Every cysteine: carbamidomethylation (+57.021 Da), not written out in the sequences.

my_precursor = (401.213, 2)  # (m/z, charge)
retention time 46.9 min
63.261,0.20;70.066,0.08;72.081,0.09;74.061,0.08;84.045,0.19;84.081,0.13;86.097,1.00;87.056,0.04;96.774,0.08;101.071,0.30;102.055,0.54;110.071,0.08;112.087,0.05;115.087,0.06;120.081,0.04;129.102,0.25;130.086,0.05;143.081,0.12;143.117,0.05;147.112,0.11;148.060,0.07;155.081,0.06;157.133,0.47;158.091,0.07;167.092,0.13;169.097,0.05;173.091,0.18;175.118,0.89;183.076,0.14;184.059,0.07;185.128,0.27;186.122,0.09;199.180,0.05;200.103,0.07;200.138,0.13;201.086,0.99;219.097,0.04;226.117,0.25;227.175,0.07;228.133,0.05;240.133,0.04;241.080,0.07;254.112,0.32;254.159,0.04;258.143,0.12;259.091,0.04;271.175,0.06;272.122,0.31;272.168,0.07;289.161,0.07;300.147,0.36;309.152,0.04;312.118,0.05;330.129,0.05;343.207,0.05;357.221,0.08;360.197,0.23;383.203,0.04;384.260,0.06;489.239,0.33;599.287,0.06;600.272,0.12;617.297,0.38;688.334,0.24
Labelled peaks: 175.118 = y1 +R, 289.161 = y2 +N, 360.197 = y3 +A, 489.239 = y4 +E, 617.297 = y5 +Q, 309.152 = y5++, 688.334 = y6 +A, 185.128 = b2 +LA, 158.091 = y1-NH3, 599.287 = y5-H2O, 600.272 = y5-NH3, 300.147 = y5-H2O++, 157.133 = a2, 173.091 = int(EA-CO), 183.076 = int(EA-H2O), 200.103 = int(AQ), 201.086 = int(EA), 84.045 = imm. E-H2O, 86.097 = imm. L/I, 87.056 = imm. N, 101.071 = imm. Q, 102.055 = imm. E, 112.087 = imm. R-NH3
Best match: LAQEANR, confident, 99%
Matched intensity: 64%
Backbone bonds with an ion: 6 of 6
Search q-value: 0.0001
Precursor neutral mass: 800.411 Da

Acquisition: Experimental condition: organism: Synechococcus; treatment: cyanophage infection. The protein sample was treated with trypsin for digestion. MS2 spectra: HCD, acquired on Q Exactive.